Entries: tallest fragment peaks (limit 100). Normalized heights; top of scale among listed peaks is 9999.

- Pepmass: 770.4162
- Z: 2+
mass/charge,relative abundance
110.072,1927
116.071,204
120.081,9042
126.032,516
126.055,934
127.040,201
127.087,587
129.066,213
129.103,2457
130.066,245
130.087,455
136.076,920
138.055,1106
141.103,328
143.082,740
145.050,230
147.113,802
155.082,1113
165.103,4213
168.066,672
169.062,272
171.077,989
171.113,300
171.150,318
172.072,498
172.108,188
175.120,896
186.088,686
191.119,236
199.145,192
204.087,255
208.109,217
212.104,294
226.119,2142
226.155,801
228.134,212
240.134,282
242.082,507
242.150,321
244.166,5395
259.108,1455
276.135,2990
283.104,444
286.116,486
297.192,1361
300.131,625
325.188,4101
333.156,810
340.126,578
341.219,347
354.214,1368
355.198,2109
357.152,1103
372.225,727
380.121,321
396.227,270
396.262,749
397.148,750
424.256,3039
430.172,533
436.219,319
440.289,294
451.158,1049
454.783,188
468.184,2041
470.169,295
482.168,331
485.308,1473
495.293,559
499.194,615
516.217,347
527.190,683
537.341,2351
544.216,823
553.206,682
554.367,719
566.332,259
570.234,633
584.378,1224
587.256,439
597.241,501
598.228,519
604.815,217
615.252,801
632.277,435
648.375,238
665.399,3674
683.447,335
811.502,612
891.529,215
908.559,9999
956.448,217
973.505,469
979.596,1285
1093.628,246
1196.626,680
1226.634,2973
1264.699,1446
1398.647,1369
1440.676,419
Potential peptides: {"FQGNNAPGAVVLQPK": "99%"}
Calculated mass: 1538.8205 Da; Error: -1.7 ppm; Share of listed intensity explained: 62%; Residues whose order the peaks leave open: F1-Q2, G8-A9
Fragment ions: 120.08 = F immonium, 127.09 = int. PG-CO, 129.07 = int. GA, 129.10 = y(1)-H2O, 130.09 = y(1)-NH3, 147.11 = y(1), 155.08 = int. PG, 171.11 = int. AV, 171.15 = int. VV-CO, 172.07 = int. GN, 186.09 = int. QG, 199.15 = int. VV, 226.12 = int. QP, 226.16 = y(2)-H2O, 228.13 = int. GAV, 242.15 = int. LQ, 244.17 = y(2), 259.11 = b(2)-NH3, 276.14 = b(2), 286.12 = int. GNN, 300.13 = int. QGN, 325.19 = int. PGAV, 333.16 = b(3), 341.22 = int. VLQ, 354.21 = y(3)-H2O, 355.20 = y(3)-NH3, 357.15 = int. GNNA, 372.23 = y(3), 424.26 = int. PGAVV, 430.17 = b(4)-NH3, 440.29 = int. VVLQ, 454.78 = y(9)^2, 485.31 = y(4), 537.34 = int. PGAVVL, 544.22 = b(5)-NH3, 584.38 = y(5), 615.25 = b(6)-NH3, 632.28 = b(6), 683.45 = y(6), 811.50 = y(8), 891.53 = y(9)-NH3, 908.56 = y(9), 979.60 = y(10), 1093.63 = y(11), 1264.70 = y(13)

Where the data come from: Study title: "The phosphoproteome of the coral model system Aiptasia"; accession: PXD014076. Sample species: Exaiptasia diaphana. The sample: material: whole anemones; extract: TiO2 phosphopeptide enrichment after high pH fractionation. The sample was digested using trypsin. The software merged each recognised isotope cluster into one peak at charge 1.